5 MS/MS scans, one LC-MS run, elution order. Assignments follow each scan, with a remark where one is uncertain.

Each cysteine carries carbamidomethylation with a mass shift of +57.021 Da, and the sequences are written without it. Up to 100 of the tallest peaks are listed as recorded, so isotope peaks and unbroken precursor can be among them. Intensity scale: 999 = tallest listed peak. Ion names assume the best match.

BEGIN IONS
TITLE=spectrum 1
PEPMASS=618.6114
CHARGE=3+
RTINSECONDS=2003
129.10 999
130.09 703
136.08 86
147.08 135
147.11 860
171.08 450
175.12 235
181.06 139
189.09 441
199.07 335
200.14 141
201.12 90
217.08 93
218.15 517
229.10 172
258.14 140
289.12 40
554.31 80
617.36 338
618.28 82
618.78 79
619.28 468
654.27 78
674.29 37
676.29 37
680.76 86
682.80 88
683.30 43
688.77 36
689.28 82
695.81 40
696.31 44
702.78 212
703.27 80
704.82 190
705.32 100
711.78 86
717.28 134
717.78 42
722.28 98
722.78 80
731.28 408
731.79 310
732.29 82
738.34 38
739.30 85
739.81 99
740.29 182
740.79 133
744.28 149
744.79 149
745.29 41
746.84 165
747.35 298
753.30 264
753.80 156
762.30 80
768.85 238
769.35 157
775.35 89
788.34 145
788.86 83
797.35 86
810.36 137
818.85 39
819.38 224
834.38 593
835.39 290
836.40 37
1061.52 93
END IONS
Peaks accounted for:
147.11 → y1 +K
218.15 → y2 +A
704.82 → y13++
768.85 → y15++ +GA
819.38 → y16++ +T
217.08 → b2 +ES
711.78 → b14++
762.30 → b15++ +T
818.85 → b16++ +L
129.10 → y1-H2O
130.09 → y1-NH3
200.14 → y2-H2O
201.12 → y2-NH3
696.31 → y13-NH3++
199.07 → b2-H2O
702.78 → b14-H2O++
753.30 → b15-H2O++
189.09 → a2
703.27 → b14-H2O++ 13C
705.32 → y13++ 13C
753.80 → b15-H2O++ 13C
769.35 → y15++ 13C
Candidate sequences: {"ESTGAGANTHVETETLAK + a calcium ion in place of two protons (+37.947 Da) (site open)": "40%"}
Measured neutral mass: 1852.812 Da

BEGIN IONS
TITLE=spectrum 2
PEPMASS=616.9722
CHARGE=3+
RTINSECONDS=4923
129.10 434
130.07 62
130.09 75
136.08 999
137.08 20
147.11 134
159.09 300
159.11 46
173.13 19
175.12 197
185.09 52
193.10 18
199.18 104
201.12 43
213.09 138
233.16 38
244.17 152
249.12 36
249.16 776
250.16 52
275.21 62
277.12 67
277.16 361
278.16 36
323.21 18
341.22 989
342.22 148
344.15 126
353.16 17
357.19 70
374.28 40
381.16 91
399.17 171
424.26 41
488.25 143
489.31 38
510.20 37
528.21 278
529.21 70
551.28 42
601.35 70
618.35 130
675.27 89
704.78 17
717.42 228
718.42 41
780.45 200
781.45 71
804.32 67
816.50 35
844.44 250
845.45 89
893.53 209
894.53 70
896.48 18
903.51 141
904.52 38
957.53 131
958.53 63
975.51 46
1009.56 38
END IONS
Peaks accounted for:
147.11 → y1 +K
275.21 → y2 +K
374.28 → y3 +V
717.42 → y6 +VED
903.51 → y8 +SV
213.09 → b2 +(+26)-EG
399.17 → b3 +W
528.21 → b4 +E
675.27 → b5 +F
804.32 → b6 +E
129.10 → y1-H2O
130.09 → y1-NH3
957.53 → y9-NH3
381.16 → b3-H2O
510.20 → b4-H2O
185.09 → a2
344.15 → internal VED
159.09 → immonium W
529.21 → b4 13C
718.42 → y6 13C
904.52 → y8 13C
958.53 → y9-NH3 13C
Candidate sequences: {"(+26)-EGWEFEAASVVEDVKK": "90%"}
Theoretical neutral mass: 1847.8941 Da
Cleavages seen: 10 of 15
Measured neutral mass: 1847.895 Da
Stretches of unproven order: E1-G2, S9-V10, V11-D13

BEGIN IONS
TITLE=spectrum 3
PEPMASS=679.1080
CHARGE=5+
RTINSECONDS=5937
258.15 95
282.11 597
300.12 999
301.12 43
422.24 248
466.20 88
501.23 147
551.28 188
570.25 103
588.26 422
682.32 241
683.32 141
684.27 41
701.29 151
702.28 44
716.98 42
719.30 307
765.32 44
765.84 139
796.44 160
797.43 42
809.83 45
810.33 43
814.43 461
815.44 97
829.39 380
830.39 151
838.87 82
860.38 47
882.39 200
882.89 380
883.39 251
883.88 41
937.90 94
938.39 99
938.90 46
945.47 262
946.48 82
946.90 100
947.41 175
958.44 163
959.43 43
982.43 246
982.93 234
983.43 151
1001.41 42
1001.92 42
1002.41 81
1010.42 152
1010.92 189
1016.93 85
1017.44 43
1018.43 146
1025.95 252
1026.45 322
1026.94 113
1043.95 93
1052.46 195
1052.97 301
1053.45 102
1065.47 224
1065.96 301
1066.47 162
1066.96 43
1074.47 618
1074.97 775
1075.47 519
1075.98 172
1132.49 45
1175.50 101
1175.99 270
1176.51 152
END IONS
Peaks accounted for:
422.24 → y3 +FQK
551.28 → y4 +E
682.32 → y5 +M
829.39 → y6 +F
838.87 → y13++
882.39 → y14++ +S
946.90 → y15++ +E
982.43 → y16++ +A
1025.95 → y17++ +S
1074.47 → y18++ +P
1175.50 → y20++ +SD
814.43 → b7
945.47 → b8 +M
258.15 → y2-NH3
937.90 → y15-H2O++
938.39 → y15-NH3++
1016.93 → y17-H2O++
1065.47 → y18-H2O++
282.11 → internal PSD-H2O
300.12 → internal PSD
501.23 → internal KNEE
301.12 → internal PSD 13C
815.44 → b7 13C
830.39 → y6 13C
882.89 → y14++ 13C
883.39 → y14++ 13C2
938.90 → y15-NH3++ 13C
946.48 → b8 13C
947.41 → y15++ 13C
982.93 → y16++ 13C
983.43 → y16++ 13C2
1017.44 → y17-H2O++ 13C
1026.45 → y17++ 13C
1026.94 → y17++ 13C2
1074.97 → y18++ 13C
1075.47 → y18++ 13C2
1075.98 → y18++ 13C3
1175.99 → y20++ 13C
1176.51 → y20++ 13C2
Candidate sequences: {"LIKNEESMPSDPSAESFFATTLEFMEFQK with a calcium ion in place of two protons (+37.947 Da) (unlocalised)": "40%"}
Measured neutral mass: 3390.504 Da

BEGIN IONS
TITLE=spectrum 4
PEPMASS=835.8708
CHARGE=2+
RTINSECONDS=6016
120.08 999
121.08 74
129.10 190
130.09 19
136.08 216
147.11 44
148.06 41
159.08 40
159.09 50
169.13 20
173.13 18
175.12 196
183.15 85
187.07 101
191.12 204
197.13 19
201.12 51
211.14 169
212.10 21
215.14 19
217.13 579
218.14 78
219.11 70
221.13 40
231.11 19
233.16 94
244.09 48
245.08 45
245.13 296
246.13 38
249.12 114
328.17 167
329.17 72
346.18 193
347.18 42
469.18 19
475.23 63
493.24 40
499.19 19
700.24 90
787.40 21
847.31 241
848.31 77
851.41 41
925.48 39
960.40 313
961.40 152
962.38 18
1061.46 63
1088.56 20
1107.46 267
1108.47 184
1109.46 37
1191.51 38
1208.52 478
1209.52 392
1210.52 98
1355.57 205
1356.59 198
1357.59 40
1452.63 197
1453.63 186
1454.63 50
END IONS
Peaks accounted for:
148.06 → y1 +E
700.24 → y6
847.31 → y7 +F
960.40 → y8 +I
1107.46 → y9 +F
1208.52 → y10 +T
1355.57 → y11 +F
1452.63 → y12 +P
219.11 → b2 +FA
245.08 → y2-H2O
191.12 → a2
217.13 → internal PF-CO
221.13 → internal FT-CO
231.11 → internal FT-H2O
245.13 → internal PF
249.12 → internal FT
328.17 → internal PFT-H2O
346.18 → internal PFT
493.24 → internal PFTF
120.08 → immonium F
121.08 → immonium F 13C
218.14 → internal PF-CO 13C
246.13 → internal PF 13C
329.17 → internal PFT-H2O 13C
347.18 → internal PFT 13C
848.31 → y7 13C
961.40 → y8 13C
1108.47 → y9 13C
1109.46 → y9 13C2
1209.52 → y10 13C
1210.52 → y10 13C2
1453.63 → y12 13C
1454.63 → y12 13C2
Candidate sequences: {"FAPFTFIFTANEDE and a sodium ion in place of a proton (+21.982 Da), position not fixed by the fragments": "90%"}
Measured neutral mass: 1669.727 Da

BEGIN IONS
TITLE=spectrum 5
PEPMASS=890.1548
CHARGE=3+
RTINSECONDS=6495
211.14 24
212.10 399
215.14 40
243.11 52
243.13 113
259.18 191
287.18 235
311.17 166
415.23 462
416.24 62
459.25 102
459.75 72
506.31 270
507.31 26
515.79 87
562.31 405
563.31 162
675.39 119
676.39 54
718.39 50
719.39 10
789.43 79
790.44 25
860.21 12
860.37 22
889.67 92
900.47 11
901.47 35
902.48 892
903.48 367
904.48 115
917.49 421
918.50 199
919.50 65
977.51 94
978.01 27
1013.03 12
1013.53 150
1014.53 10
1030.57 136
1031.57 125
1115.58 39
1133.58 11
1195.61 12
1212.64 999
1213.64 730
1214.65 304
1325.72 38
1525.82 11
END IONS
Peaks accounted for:
506.31 → y4
311.17 → y5++ +D
718.39 → y6 +P
902.48 → y8 +PS
1115.58 → y10 +NV
1212.64 → y11 +P
1325.72 → y12 +L
287.18 → b2 +(+26)-IF
415.23 → b3 +Q
562.31 → b4 +F
675.39 → b5 +L
789.43 → b6 +N
917.49 → b7 +Q
1030.57 → b8 +I
1195.61 → y11-NH3
900.47 → b7-NH3
259.18 → a2
211.14 → internal LP
212.10 → internal PN
215.14 → internal IE-CO
243.11 → internal NQ
243.13 → internal IE
416.24 → b3 13C
563.31 → b4 13C
676.39 → b5 13C
719.39 → y6 13C
790.44 → b6 13C
903.48 → y8 13C
904.48 → y8 13C2
918.50 → b7 13C
919.50 → b7 13C2
1031.57 → b8 13C
1213.64 → y11 13C
1214.65 → y11 13C2
Candidate sequences: {"(+26)-IFQFLNQIIEALPNVPSPDLAFR": "85%"}
Theoretical neutral mass: 2667.4425 Da
Cleavages seen: 14 of 22
Measured neutral mass: 2667.443 Da
Stretches of unproven order: I1-F2, I9-A11, N14-V15, P16-S17, L20-R23

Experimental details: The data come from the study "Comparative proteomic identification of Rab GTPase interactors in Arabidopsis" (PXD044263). Origin (species): Arabidopsis thaliana. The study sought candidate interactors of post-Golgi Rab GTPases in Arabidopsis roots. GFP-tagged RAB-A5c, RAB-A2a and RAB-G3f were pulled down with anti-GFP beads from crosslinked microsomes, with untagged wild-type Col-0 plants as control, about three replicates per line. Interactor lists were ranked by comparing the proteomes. Sample details: strain: Col-0; material: roots; treatment: naphthyl acetic acid; dose: 5 µM; time: 3 days after treatment (17 days growth); medium: 0.3x Murashige and Skoog, 1% sucrose, liquid; extract: anti-GFP co-immunoprecipitation of crosslinked microsomes. The peptides result from digestion with trypsin. These spectra were measured on Q Exactive.